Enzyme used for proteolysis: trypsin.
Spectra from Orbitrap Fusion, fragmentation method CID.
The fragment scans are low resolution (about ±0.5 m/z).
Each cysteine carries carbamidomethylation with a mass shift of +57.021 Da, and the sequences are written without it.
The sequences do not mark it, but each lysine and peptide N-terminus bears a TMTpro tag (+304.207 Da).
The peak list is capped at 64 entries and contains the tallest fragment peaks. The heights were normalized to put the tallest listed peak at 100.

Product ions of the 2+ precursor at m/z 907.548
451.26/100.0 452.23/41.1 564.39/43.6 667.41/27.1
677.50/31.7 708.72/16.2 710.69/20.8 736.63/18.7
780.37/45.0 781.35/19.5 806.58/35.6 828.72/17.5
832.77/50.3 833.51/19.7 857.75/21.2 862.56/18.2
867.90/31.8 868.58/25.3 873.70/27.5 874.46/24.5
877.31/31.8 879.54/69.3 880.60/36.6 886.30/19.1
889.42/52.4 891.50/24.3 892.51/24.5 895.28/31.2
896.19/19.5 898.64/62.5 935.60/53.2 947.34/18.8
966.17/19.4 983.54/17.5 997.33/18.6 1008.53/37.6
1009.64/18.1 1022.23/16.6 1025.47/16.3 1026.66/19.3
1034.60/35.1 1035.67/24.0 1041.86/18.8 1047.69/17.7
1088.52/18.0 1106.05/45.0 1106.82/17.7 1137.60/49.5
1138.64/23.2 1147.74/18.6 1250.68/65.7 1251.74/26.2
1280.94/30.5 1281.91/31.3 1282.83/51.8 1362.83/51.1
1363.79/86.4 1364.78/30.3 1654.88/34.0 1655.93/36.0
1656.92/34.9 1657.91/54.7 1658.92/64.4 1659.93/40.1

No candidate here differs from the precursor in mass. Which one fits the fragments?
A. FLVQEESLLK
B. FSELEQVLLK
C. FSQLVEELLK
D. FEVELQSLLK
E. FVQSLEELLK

Answer: C, FSQLVEELLK.

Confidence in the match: 0.99
Peak annotations:
y1+	451.26
y2+	564.39
b3+	667.41
y3+	677.50
b4+	780.37
b4+ 13C	781.35
y4+	806.58
b5-NH3+	862.56
b5+	879.54
b5+ 13C	880.60
parent-H2O++	898.64
y5+	935.60
b6+	1008.53
b6+ 13C	1009.64
y6+	1034.60
y6+ 13C	1035.67
b7+	1137.60
b7+ 13C	1138.64
y7+	1147.74
b8+	1250.68
b8+ 13C	1251.74
y9+	1362.83
b9+	1363.79
b9+ 13C	1364.78